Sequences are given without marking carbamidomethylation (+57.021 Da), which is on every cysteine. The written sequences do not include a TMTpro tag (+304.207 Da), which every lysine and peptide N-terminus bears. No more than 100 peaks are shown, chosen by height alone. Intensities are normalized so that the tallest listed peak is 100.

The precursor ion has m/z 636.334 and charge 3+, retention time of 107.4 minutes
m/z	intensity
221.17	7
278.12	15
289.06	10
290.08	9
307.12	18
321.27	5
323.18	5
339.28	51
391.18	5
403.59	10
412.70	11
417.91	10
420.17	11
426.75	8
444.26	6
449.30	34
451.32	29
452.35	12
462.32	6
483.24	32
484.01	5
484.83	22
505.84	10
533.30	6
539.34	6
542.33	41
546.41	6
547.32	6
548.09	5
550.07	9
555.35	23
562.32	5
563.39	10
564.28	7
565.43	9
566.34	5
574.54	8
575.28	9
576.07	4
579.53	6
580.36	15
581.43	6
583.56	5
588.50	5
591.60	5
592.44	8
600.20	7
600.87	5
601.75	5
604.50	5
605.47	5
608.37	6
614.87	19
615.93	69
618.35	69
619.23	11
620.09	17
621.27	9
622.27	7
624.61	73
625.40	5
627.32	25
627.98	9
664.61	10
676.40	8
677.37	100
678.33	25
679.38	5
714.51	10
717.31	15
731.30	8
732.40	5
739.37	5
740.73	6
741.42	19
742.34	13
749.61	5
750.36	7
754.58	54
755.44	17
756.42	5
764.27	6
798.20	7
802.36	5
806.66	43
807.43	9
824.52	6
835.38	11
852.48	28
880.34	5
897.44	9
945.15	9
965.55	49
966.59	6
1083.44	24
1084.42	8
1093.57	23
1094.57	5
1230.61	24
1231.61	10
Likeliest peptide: FDACVADFPEK (high)
Molecular formula: C74[13C]14H133N15[15N]4O25S; Calculated mass: 1905.9792 Da; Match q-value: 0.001; Protein: Sorting nexin-17 (SNX17, Q15036); Protein positions: 274-284; Neutral mass: 1905.980 Da
Explained peaks: 677.37 y3 | 615.93 b8(2+) | 339.28 y3(2+) | 542.33 b7(2+) | 449.30 b5(2+) | 451.32 y1 | 678.33 y3 iso1 | 1230.61 b8 | 1083.44 b7 | 555.35 y7(2+) | 484.83 b6(2+) | 580.36 y2 | 412.70 y4(2+) | 505.84 y6(2+) | 664.61 b9(2+) | 1231.61 b8 iso1 | 563.39 y2-17 | 897.44 b5 | 1084.42 b7 iso1 | 824.52 y4 | 539.34 a2 | 581.43 y2 iso1 | 562.32 y2-18

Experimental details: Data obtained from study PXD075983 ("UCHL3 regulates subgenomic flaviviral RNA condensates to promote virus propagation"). The origin of the sample is Homo sapiens. The sample: strain: HEK293; material: streptavidin pulldown of cell lysate; extract: biotinylated proteins (BASU proximity labelling, streptavidin enrichment); mixed conditions: ZIKV sfRNA-BoxB or control RNA motif, Zika virus or mock infection. The proteins underwent trypsin digestion. Instrument = Q Exactive HF; fragmentation = CID. MS2 resolution: low (0.5 m/z tolerance).